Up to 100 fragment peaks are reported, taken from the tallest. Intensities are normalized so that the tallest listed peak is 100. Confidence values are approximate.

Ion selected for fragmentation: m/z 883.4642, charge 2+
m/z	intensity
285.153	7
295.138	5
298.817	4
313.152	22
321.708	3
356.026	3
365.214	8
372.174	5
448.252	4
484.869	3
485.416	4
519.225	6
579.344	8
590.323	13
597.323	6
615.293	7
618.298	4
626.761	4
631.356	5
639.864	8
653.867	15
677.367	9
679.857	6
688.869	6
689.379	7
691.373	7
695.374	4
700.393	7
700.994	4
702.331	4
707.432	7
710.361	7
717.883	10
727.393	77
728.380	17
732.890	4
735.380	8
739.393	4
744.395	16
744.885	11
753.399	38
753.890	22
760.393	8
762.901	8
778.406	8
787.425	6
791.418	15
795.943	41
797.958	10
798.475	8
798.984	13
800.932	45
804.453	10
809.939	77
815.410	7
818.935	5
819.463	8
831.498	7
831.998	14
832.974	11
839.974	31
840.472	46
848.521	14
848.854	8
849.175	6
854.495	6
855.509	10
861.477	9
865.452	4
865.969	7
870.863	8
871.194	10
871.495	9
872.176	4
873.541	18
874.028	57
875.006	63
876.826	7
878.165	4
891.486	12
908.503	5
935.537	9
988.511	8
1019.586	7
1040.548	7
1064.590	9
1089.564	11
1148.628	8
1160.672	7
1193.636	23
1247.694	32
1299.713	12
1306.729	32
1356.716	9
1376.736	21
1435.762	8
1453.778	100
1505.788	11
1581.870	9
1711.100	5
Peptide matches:
1. SPGAPGPLTLKEVEELE - 99%
Modified residues: none; Calculated mass: 1764.9145 Da; Matched intensity: 45%; Bonds covered: 14 of 16; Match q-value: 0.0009; From protein: Zyxin (ZYX, Q15942); Protein positions: 344-360; Precursor neutral mass: 1764.914 Da
Assigned peaks: 285.153 a4; 295.138 b4-H2O; 313.152 b4; 365.214 internal PGPL; 372.174 y3-H2O; 519.225 y4; 579.344 internal PGPLTL; 618.298 y5; 677.367 b8; 679.857 b14-H2O++; 688.869 b14++; 727.393 y13++; 744.395 b15-H2O++; 744.885 b15-NH3++; 753.399 b15++; 760.393 b9-H2O; 762.901 y14++; 778.406 b9; 791.418 y15++; 800.932 b16-H2O++; 809.939 b16++; 891.486 b10; 988.511 y8; 1019.586 b11; 1089.564 y9; 1148.628 b12; 1247.694 b13; 1299.713 y11; 1356.716 y12; 1376.736 b14; 1435.762 y13-H2O; 1453.778 y13; 1505.788 b15

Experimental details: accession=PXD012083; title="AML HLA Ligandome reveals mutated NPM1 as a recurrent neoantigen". Derived from Homo sapiens. The spectra come from peptides that were not subjected to protease digestion. The fragments were produced by CID.